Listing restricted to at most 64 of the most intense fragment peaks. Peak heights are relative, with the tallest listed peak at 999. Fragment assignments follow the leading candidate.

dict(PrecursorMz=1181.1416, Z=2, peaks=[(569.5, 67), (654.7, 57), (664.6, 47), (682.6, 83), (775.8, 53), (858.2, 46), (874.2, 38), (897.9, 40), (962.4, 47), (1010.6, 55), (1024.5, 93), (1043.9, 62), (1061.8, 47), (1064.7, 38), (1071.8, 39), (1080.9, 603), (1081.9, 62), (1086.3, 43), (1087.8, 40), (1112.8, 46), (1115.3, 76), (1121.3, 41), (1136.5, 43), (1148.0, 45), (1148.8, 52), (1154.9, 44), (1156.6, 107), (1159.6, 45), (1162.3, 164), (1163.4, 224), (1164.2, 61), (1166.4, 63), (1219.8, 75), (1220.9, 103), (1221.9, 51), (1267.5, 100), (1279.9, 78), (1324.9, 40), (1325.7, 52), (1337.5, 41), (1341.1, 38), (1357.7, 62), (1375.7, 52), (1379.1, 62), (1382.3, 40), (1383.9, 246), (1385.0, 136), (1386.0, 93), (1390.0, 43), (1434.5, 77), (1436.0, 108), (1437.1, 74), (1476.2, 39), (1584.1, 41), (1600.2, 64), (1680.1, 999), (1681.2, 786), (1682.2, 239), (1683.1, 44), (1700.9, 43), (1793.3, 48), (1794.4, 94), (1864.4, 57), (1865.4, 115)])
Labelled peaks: 775.8: y7, 1279.9: y11, 1436.0: y13 +GV, 1680.1: y15 +PF, 569.5: b6, 682.6: b7 +L, 664.6: b7-H2O, 1064.7: b11-H2O, 654.7: a7, 1437.1: y13 M+1, 1681.2: y15 M+1
Peptide: LPTSVALPFGVFEEVLSNSINK - 90%
PTMs: none
Molecular formula: C109H173N25O33
Monoisotopic mass: 2360.2628 Da
Error: +2.5 ppm
Share of listed intensity explained: 36%
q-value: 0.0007
From protein: Uncharacterized protein (SELMODRAFT_266998, D8R5U4)

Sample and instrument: This one is from Selaginella moellendorffii. Recorded for this sample: run type: fraction series; material: green tissue; extract: native protein extract, size exclusion chromatography; fraction: SEC fraction 12. The digestion used trypsin. Run on Orbitrap Fusion Lumos. Fragment m/z values are accurate only to about 0.5.